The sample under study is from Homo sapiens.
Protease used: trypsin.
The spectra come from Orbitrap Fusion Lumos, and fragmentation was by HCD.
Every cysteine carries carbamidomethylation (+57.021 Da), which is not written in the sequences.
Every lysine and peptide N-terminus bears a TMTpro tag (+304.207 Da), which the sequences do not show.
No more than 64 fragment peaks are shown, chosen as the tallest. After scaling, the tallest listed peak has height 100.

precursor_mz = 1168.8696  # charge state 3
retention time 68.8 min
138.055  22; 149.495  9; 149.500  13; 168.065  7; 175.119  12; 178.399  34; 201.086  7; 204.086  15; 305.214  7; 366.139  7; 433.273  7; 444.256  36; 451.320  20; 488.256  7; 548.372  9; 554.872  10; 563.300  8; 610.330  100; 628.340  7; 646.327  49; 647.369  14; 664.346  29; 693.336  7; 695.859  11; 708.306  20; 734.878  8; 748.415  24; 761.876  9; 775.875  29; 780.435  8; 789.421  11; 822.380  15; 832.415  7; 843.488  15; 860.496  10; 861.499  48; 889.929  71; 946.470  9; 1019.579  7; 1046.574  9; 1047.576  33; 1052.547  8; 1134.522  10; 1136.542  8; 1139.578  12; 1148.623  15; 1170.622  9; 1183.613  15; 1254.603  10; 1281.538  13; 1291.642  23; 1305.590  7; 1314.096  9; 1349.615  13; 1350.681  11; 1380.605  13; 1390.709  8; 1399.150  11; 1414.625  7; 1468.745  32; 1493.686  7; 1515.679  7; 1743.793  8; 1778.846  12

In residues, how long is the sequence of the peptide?
Residues: 29.

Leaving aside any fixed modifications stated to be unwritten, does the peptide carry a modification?
Reportable modification: yes; phosphorylation on S25.

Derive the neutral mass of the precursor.
That works out to 3503.587 Da: (m/z − 1.00728) × 3.

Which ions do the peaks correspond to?
175.119 = y(1) +R; 444.256 = y(4) +PAT; 708.306 = y(6) +PS[Phospho]; 1047.576 = b(7); 1291.642 = b(9) +ED; 646.327 = b(9)++; 1390.709 = b(10) +V; 695.859 = b(10)++; 775.875 = b(11)++ +C; 832.415 = b(12)++ +I; 1778.846 = b(13) +D; 889.929 = b(13)++; 946.470 = b(14)++ +L; 1134.522 = b(17)++ +TCD; 1314.096 = b(21)++; 1349.615 = b(22)++ +A; 1399.150 = b(23)++ +V; 610.330 = y(6)-H3PO4; 780.435 = y(8)-H3PO4; 1052.547 = y(11)-H3PO4; 1139.578 = y(12)-H3PO4; 1254.603 = y(13)-H3PO4; 1414.625 = y(14)-H3PO4; 1515.679 = y(15)-H3PO4; 1743.793 = y(17)-H3PO4; 1305.590 = b(21)-NH3++; 1019.579 = a(7); 201.086 = int AE; 305.214 = intact tag

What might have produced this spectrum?
GREETVAEDVCIDLTCDSGSQAVPS[Phospho]PATR [99%]

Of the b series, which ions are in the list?
b7, b9, b10, b11, b12, b13, b14, b17, b21, b22 and b23.

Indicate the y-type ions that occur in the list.
y1, y4 and y6.

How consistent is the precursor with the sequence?
The error is 0.0 ppm relative to the theoretical m/z of 1168.8696.